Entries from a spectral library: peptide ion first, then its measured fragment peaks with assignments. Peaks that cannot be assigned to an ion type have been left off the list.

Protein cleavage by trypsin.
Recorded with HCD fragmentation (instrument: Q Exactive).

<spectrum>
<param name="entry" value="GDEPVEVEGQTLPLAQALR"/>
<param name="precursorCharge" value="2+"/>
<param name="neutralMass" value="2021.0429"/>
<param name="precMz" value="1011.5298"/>
<msms>
  <Peak peak_mz="157.133" rel="2" assignment="internal-LA-CO"/>
  <Peak peak_mz="169.133" rel="27" assignment="internal-PV-CO"/>
  <Peak peak_mz="173.056" rel="9" assignment="b2"/>
  <Peak peak_mz="175.119" rel="15" assignment="y1"/>
  <Peak peak_mz="185.128" rel="3" assignment="internal-LA"/>
  <Peak peak_mz="197.128" rel="22" assignment="internal-PV"/>
  <Peak peak_mz="201.123" rel="4" assignment="internal-VE-CO"/>
  <Peak peak_mz="211.144" rel="2" assignment="internal-LP"/>
  <Peak peak_mz="215.138" rel="3" assignment="internal-TL"/>
  <Peak peak_mz="227.102" rel="21" assignment="internal-EP"/>
  <Peak peak_mz="229.118" rel="10" assignment="internal-VE"/>
  <Peak peak_mz="245.075" rel="3" assignment="internal-DE"/>
  <Peak peak_mz="284.087" rel="3" assignment="b3-H2O"/>
  <Peak peak_mz="288.202" rel="10" assignment="y2"/>
  <Peak peak_mz="302.098" rel="8" assignment="b3"/>
  <Peak peak_mz="308.159" rel="3" assignment="internal-EPV-H2O"/>
  <Peak peak_mz="315.128" rel="3" assignment="internal-EGQ"/>
  <Peak peak_mz="326.170" rel="46" assignment="internal-EPV"/>
  <Peak peak_mz="328.186" rel="2" assignment="internal-VEV"/>
  <Peak peak_mz="342.128" rel="2" assignment="internal-DEP"/>
  <Peak peak_mz="358.162" rel="2" assignment="internal-EVE"/>
  <Peak peak_mz="359.239" rel="12" assignment="y3"/>
  <Peak peak_mz="381.138" rel="4" assignment="b4-H2O"/>
  <Peak peak_mz="399.150" rel="10" assignment="b4"/>
  <Peak peak_mz="425.239" rel="17" assignment="internal-PVEV"/>
  <Peak peak_mz="455.212" rel="4" assignment="internal-EPVE"/>
  <Peak peak_mz="480.208" rel="6" assignment="b5-H2O"/>
  <Peak peak_mz="487.297" rel="11" assignment="y4"/>
  <Peak peak_mz="498.218" rel="12" assignment="b5"/>
  <Peak peak_mz="554.280" rel="9" assignment="internal-PVEVE"/>
  <Peak peak_mz="558.335" rel="12" assignment="y5"/>
  <Peak peak_mz="599.266" rel="3" assignment="a6"/>
  <Peak peak_mz="609.246" rel="6" assignment="b6-H2O"/>
  <Peak peak_mz="611.303" rel="3" assignment="internal-PVEVEG"/>
  <Peak peak_mz="627.261" rel="17" assignment="b6"/>
  <Peak peak_mz="671.417" rel="4" assignment="y6"/>
  <Peak peak_mz="698.336" rel="4" assignment="a7"/>
  <Peak peak_mz="708.313" rel="5" assignment="b7-H2O"/>
  <Peak peak_mz="726.329" rel="12" assignment="b7"/>
  <Peak peak_mz="751.441" rel="6" assignment="y7-NH3"/>
  <Peak peak_mz="768.471" rel="100" assignment="y7"/>
  <Peak peak_mz="855.366" rel="6" assignment="b8"/>
  <Peak peak_mz="881.555" rel="24" assignment="y8"/>
  <Peak peak_mz="982.603" rel="35" assignment="y9"/>
  <Peak peak_mz="1093.641" rel="2" assignment="y10-NH3"/>
  <Peak peak_mz="1110.666" rel="13" assignment="y10"/>
  <Peak peak_mz="1167.683" rel="67" assignment="y11"/>
  <Peak peak_mz="1278.710" rel="5" assignment="y12-H2O"/>
  <Peak peak_mz="1296.725" rel="69" assignment="y12"/>
  <Peak peak_mz="1395.796" rel="31" assignment="y13"/>
  <Peak peak_mz="1524.836" rel="22" assignment="y14"/>
  <Peak peak_mz="1623.894" rel="4" assignment="y15"/>
</msms>
</spectrum>
Confidence: 99%

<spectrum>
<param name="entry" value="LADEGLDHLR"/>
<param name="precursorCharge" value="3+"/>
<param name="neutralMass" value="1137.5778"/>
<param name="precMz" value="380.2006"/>
<msms>
  <Peak peak_mz="110.071" rel="28" assignment="H immonium"/>
  <Peak peak_mz="112.087" rel="5" assignment="R-NH3 immonium"/>
  <Peak peak_mz="143.118" rel="17" assignment="internal-GL-CO"/>
  <Peak peak_mz="157.133" rel="72" assignment="a2"/>
  <Peak peak_mz="158.092" rel="8" assignment="y1-NH3"/>
  <Peak peak_mz="159.077" rel="24" assignment="internal-AD-CO"/>
  <Peak peak_mz="171.112" rel="5" assignment="internal-GL"/>
  <Peak peak_mz="175.119" rel="64" assignment="y1"/>
  <Peak peak_mz="185.128" rel="25" assignment="b2"/>
  <Peak peak_mz="187.071" rel="50" assignment="internal-AD"/>
  <Peak peak_mz="201.124" rel="5" assignment="internal-LD-CO"/>
  <Peak peak_mz="213.136" rel="14" assignment="y3²⁺"/>
  <Peak peak_mz="217.081" rel="49" assignment="internal-DE-CO"/>
  <Peak peak_mz="229.117" rel="6" assignment="internal-LD"/>
  <Peak peak_mz="245.076" rel="35" assignment="internal-DE"/>
  <Peak peak_mz="251.149" rel="5" assignment="internal-HL"/>
  <Peak peak_mz="253.093" rel="7" assignment="internal-DH"/>
  <Peak peak_mz="261.643" rel="4" assignment="y4-H2O²⁺"/>
  <Peak peak_mz="270.648" rel="14" assignment="y4²⁺"/>
  <Peak peak_mz="288.202" rel="42" assignment="y2"/>
  <Peak peak_mz="302.098" rel="27" assignment="internal-DEG"/>
  <Peak peak_mz="327.189" rel="8" assignment="y5²⁺"/>
  <Peak peak_mz="355.700" rel="39" assignment="y6²⁺"/>
  <Peak peak_mz="408.233" rel="5" assignment="y3-NH3"/>
  <Peak peak_mz="411.216" rel="61" assignment="y7-H2O²⁺"/>
  <Peak peak_mz="420.224" rel="12" assignment="y7²⁺"/>
  <Peak peak_mz="425.262" rel="87" assignment="y3"/>
  <Peak peak_mz="477.734" rel="15" assignment="y8²⁺"/>
  <Peak peak_mz="513.260" rel="11" assignment="y9²⁺"/>
  <Peak peak_mz="523.263" rel="8" assignment="y4-NH3"/>
  <Peak peak_mz="540.288" rel="71" assignment="y4"/>
  <Peak peak_mz="653.372" rel="24" assignment="y5"/>
  <Peak peak_mz="692.382" rel="6" assignment="y6-H2O"/>
  <Peak peak_mz="710.393" rel="100" assignment="y6"/>
  <Peak peak_mz="821.424" rel="8" assignment="y7-H2O"/>
  <Peak peak_mz="839.438" rel="23" assignment="y7"/>
  <Peak peak_mz="954.456" rel="8" assignment="y8"/>
</msms>
</spectrum>
Confidence: 99%

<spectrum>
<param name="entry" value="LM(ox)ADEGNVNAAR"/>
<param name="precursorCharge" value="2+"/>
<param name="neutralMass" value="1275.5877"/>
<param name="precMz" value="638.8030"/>
<msms>
  <Peak peak_mz="112.087" rel="6" assignment="R-NH3 immonium"/>
  <Peak peak_mz="158.093" rel="3" assignment="y1-NH3"/>
  <Peak peak_mz="175.119" rel="24" assignment="y1"/>
  <Peak peak_mz="197.128" rel="30" assignment="b2-CH4SO"/>
  <Peak peak_mz="229.130" rel="3" assignment="y2-NH3"/>
  <Peak peak_mz="246.156" rel="8" assignment="y2"/>
  <Peak peak_mz="261.126" rel="48" assignment="b2"/>
  <Peak peak_mz="268.166" rel="6" assignment="b3-CH4SO"/>
  <Peak peak_mz="314.155" rel="2" assignment="b3-H2O"/>
  <Peak peak_mz="317.193" rel="6" assignment="y3"/>
  <Peak peak_mz="332.163" rel="8" assignment="b3"/>
  <Peak peak_mz="334.106" rel="6" assignment="internal-M(ox)AD"/>
  <Peak peak_mz="414.209" rel="4" assignment="y4-NH3"/>
  <Peak peak_mz="431.233" rel="20" assignment="y4"/>
  <Peak peak_mz="447.191" rel="5" assignment="b4"/>
  <Peak peak_mz="530.304" rel="10" assignment="y5"/>
  <Peak peak_mz="550.259" rel="4" assignment="y11-CH4SO²⁺"/>
  <Peak peak_mz="582.264" rel="4" assignment="y11²⁺"/>
  <Peak peak_mz="606.798" rel="14" assignment="precursor-CH4SO²⁺"/>
  <Peak peak_mz="644.347" rel="9" assignment="y6"/>
  <Peak peak_mz="701.368" rel="54" assignment="y7"/>
  <Peak peak_mz="812.403" rel="6" assignment="y8-H2O"/>
  <Peak peak_mz="830.410" rel="47" assignment="y8"/>
  <Peak peak_mz="945.437" rel="41" assignment="y9"/>
  <Peak peak_mz="999.440" rel="4" assignment="y10-NH3"/>
  <Peak peak_mz="1016.473" rel="100" assignment="y10"/>
</msms>
</spectrum>
Confidence: 99%

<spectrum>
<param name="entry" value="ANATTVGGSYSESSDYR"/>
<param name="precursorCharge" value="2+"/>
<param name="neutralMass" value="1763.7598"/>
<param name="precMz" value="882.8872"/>
<msms>
  <Peak peak_mz="136.076" rel="4" assignment="Y immonium"/>
  <Peak peak_mz="155.081" rel="3" assignment="internal-AT-H2O"/>
  <Peak peak_mz="158.091" rel="3" assignment="a2"/>
  <Peak peak_mz="169.060" rel="5" assignment="b2-NH3"/>
  <Peak peak_mz="173.092" rel="5" assignment="internal-AT"/>
  <Peak peak_mz="173.128" rel="4" assignment="internal-TV-CO"/>
  <Peak peak_mz="175.119" rel="10" assignment="y1"/>
  <Peak peak_mz="183.112" rel="3" assignment="internal-TV-H2O"/>
  <Peak peak_mz="185.091" rel="8" assignment="internal-TT-H2O"/>
  <Peak peak_mz="186.087" rel="41" assignment="b2"/>
  <Peak peak_mz="201.123" rel="2" assignment="internal-TV"/>
  <Peak peak_mz="203.101" rel="3" assignment="internal-TT"/>
  <Peak peak_mz="257.123" rel="23" assignment="b3"/>
  <Peak peak_mz="269.124" rel="11" assignment="internal-NAT-H2O"/>
  <Peak peak_mz="287.132" rel="4" assignment="internal-NAT"/>
  <Peak peak_mz="338.181" rel="79" assignment="y2"/>
  <Peak peak_mz="340.160" rel="12" assignment="b4-H2O"/>
  <Peak peak_mz="341.144" rel="5" assignment="b4-NH3"/>
  <Peak peak_mz="358.172" rel="5" assignment="b4"/>
  <Peak peak_mz="441.210" rel="14" assignment="b5-H2O"/>
  <Peak peak_mz="453.214" rel="3" assignment="y3"/>
  <Peak peak_mz="459.221" rel="3" assignment="b5"/>
  <Peak peak_mz="540.269" rel="4" assignment="b6-H2O"/>
  <Peak peak_mz="627.268" rel="9" assignment="y5"/>
  <Peak peak_mz="756.310" rel="7" assignment="y6"/>
  <Peak peak_mz="843.340" rel="15" assignment="y7"/>
  <Peak peak_mz="1006.410" rel="13" assignment="y8"/>
  <Peak peak_mz="1093.441" rel="12" assignment="y9"/>
  <Peak peak_mz="1132.439" rel="3" assignment="y10-H2O"/>
  <Peak peak_mz="1150.461" rel="23" assignment="y10"/>
  <Peak peak_mz="1189.464" rel="6" assignment="y11-H2O"/>
  <Peak peak_mz="1207.484" rel="100" assignment="y11"/>
  <Peak peak_mz="1306.554" rel="28" assignment="y12"/>
  <Peak peak_mz="1407.592" rel="22" assignment="y13"/>
  <Peak peak_mz="1409.577" rel="3" assignment="b15-H2O"/>
  <Peak peak_mz="1508.627" rel="6" assignment="y14"/>
</msms>
</spectrum>
Confidence: 99%